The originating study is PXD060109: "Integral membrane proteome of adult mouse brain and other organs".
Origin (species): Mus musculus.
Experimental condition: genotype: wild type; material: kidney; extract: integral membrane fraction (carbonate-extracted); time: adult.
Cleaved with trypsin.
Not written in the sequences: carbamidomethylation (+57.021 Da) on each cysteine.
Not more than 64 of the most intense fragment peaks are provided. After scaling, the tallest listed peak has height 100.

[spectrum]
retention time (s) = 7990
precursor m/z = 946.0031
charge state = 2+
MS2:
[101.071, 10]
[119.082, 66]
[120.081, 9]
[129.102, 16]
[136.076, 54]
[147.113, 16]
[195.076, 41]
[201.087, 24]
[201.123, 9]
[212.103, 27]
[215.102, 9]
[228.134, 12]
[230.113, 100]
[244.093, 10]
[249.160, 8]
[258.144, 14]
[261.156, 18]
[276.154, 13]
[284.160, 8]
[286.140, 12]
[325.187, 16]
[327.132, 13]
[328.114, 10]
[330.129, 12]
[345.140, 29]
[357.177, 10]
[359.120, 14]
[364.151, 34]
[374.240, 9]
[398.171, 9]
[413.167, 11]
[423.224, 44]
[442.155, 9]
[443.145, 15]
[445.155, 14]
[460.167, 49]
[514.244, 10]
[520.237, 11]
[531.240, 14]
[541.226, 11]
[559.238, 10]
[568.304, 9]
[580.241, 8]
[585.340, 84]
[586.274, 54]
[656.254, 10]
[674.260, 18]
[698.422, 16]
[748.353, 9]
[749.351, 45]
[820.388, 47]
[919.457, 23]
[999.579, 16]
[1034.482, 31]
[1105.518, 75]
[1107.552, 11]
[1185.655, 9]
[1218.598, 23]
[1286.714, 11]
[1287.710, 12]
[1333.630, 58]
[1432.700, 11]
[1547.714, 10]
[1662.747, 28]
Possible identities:
#1 AEYLQTWSTLLPNINK, almost certain
Elemental formula: C87H135N21O26 | Monoisotopic mass: 1889.9887 Da | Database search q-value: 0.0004 | Protein's organism: Mus musculus | Observed mass: 1889.992 Da | Order taken from the database: A1-E2, L4-Q5, S8-L10, P12-N13
What each peak is: {"imm(Q)": 101.071, "y1-H2O": 129.102, "imm(Y)": 136.076, "y1": 147.113, "b2": 201.087, "y2": 261.156, "internal LPN": 325.187, "b3": 364.151, "y3": 374.240, "y5-NH3": 568.304, "y5": 585.340, "y6": 698.422, "y9": 999.579, "y10": 1185.655, "y11": 1286.714, "y11 13C": 1287.710}
Apparently also in the isolation window: TQDDVDIADVAYYFEK/2 at m/z 946.43, with b2 230.113, y2 276.154, b3 345.140, y3 423.224, b4 460.167, b5 559.238, b6 674.260, y5 749.351, y6 820.388, y7 919.457, y8 1034.482, y9 1105.518, y10 1218.598, y11 1333.630, y12 1432.700, y14 1662.747